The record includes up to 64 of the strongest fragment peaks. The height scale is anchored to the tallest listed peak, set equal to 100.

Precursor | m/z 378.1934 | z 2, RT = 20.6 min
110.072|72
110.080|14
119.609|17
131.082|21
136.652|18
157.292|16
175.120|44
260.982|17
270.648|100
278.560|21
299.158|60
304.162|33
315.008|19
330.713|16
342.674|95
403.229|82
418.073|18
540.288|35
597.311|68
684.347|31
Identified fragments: {"y_1 +R": 175.120, "y_2 +E": 304.162, "y_3 +V": 403.229, "y_4 +H": 540.288, "y_4++": 270.648, "y_5 +G": 597.311, "y_5++": 299.158, "y_6 +S": 684.347, "y_6++": 342.674, "a_2": 131.082, "immonium H": 110.072}
Possible identities:
1. ASGHVER - 0.99
Elemental formula: C30H50N12O11; Mass error: +0.1 ppm; Explained intensity: 80%; Cleavages seen: 6 of 6; Observed mass: 754.372 Da; Order not fixed by the main ion series: none

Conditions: Enzyme: trypsin. Tandem mass spectra were obtained on Q Exactive by means of HCD fragmentation.